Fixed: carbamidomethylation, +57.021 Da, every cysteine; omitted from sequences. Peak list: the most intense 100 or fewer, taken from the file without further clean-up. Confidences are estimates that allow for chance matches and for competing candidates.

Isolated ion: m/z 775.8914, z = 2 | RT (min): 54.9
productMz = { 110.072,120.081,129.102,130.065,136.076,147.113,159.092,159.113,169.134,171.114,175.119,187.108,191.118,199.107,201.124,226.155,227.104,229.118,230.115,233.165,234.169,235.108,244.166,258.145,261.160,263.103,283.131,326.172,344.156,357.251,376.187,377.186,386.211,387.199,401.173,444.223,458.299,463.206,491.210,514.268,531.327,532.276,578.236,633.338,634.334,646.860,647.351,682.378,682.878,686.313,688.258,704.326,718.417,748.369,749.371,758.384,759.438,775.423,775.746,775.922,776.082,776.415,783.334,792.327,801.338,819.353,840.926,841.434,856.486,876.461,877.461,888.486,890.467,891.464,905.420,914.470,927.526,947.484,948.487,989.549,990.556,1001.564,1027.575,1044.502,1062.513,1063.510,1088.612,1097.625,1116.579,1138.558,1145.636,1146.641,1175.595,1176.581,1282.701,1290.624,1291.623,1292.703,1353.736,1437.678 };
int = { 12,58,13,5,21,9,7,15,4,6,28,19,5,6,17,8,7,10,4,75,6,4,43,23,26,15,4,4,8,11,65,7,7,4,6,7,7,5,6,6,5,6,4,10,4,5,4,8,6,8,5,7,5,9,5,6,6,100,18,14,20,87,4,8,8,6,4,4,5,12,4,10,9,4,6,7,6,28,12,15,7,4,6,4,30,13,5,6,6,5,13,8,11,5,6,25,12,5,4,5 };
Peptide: IFDLDGDGPYTLPK
Probability: 99%
Molecular formula: C72H107N15O23; Intensity explained: 43%; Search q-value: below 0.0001; From protein: Methyltransferase FkbM domain-containing protein (FRAAL6433, Q0RBX4); Protein positions: 202-215; Protein's organism: Frankia alni; Measured neutral mass: 1549.768 Da
Annotation: 147.113 (y1); 244.166 (y2); 357.251 (y3); 458.299 (y4); 718.417 (y6); 890.467 (y8); 947.484 (y9); 1062.513 (y10); 1175.595 (y11); 1290.624 (y12); 1437.678 (y13); 261.160 (b2); 376.187 (b3); 129.102 (y1-H2O); 226.155 (y2-H2O); 1044.502 (y10-H2O); 233.165 (a2); 201.124 (int. DL-CO); 229.118 (int. DL); 235.108 (int. FD-CO); 263.103 (int. FD); 120.081 (immonium F); 136.076 (immonium Y); 234.169 (a2 isotope); 891.464 (y8 isotope); 948.487 (y9 isotope); 1063.510 (y10 isotope); 1291.623 (y12 isotope)
Likely interfering peptide: SVAFGVLKDLMVDR/2 at m/z 775.42, with 175.119 (y1); 187.108 (b2); 258.145 (b3); 633.338 (y5); 748.369 (y6); 876.461 (y7); 989.549 (y8); 1088.612 (y9); 1145.636 (y10); 1292.703 (y11)

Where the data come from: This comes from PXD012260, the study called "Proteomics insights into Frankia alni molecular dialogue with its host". The sample is from Frankia alni ACN14a. Conditions of this sample: strain: ACN14a. Protease used: trypsin. The experiment used Q Exactive as its mass spectrometer.